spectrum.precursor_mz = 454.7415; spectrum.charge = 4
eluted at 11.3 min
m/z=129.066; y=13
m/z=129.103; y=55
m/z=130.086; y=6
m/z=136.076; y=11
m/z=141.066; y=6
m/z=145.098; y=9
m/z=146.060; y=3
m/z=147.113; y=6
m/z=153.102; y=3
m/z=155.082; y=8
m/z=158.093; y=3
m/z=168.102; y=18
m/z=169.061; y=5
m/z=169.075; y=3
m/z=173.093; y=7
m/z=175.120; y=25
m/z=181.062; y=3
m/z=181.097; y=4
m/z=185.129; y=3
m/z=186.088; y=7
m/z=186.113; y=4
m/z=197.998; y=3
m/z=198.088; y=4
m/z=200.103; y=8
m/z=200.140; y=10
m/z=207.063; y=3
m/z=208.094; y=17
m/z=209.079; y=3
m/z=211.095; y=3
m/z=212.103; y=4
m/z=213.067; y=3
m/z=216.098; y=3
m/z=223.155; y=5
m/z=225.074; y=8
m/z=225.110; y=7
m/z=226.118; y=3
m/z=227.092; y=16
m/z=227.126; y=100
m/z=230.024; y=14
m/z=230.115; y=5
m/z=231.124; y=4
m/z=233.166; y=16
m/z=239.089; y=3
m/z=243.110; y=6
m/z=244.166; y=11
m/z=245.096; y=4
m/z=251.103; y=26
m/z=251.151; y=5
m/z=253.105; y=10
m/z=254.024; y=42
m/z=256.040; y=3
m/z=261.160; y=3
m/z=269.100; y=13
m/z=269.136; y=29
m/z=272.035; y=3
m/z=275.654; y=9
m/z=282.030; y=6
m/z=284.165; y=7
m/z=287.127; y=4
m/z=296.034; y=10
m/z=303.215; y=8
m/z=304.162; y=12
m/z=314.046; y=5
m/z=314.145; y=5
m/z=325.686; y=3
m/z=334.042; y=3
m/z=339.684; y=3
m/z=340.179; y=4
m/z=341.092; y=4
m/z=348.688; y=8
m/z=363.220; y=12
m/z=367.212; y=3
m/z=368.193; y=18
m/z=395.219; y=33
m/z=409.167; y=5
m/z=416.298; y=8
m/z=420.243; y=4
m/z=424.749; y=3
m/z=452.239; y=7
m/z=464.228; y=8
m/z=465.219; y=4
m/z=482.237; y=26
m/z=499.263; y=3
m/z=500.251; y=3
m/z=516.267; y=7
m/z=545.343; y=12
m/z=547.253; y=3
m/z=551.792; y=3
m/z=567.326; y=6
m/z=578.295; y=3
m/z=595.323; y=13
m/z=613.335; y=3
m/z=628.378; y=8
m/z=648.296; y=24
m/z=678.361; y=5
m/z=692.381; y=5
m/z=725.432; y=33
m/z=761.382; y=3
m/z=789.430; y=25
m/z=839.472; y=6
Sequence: EGAKNITAGANPM[+15.9949]EIKR [0.99]
PTMs: oxidation on M13
Theoretical neutral mass: 1814.9309 Da
Mass error: +3.3 ppm
Bonds covered: 11 of 16
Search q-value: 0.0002
Measured neutral mass: 1814.937 Da
Residues whose order the peaks leave open: E1-N5, G9-A10
Fragment ions: 158.093 is y1-17 | 169.061 is b2-18 | 175.120 is y1 | 200.103 is internal AGA | 200.140 is y3-17^2 | 230.115 is a3 | 243.110 is internal GAN | 303.215 is y2 | 314.145 is internal AGAN | 348.688 is b7-18^2 | 363.220 is y6-64^2 | 368.193 is y10^3 | 395.219 is y6^2 | 416.298 is y3 | 420.243 is y7-64^2 | 452.239 is y7^2 | 482.237 is b5-18 | 500.251 is b5 | 516.267 is y9^2 | 545.343 is y4 | 551.792 is y10^2 | 595.323 is b6-18 | 613.335 is b6 | 628.378 is y5-64 | 692.381 is y5 | 725.432 is y6-64 | 789.430 is y6 | 839.472 is y7-64

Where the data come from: Species: Nitrospira moscoviensis. Recorded for this sample: strain: M-1; genome: NZ_CP011801.1; material: cells; medium: NOB mineral salts medium with nitrite; setting: membrane bioreactor, steady state; extract: membrane protein fraction (DDM solubilised). Proteolytic enzyme: trypsin. Instrument of acquisition: Q Exactive.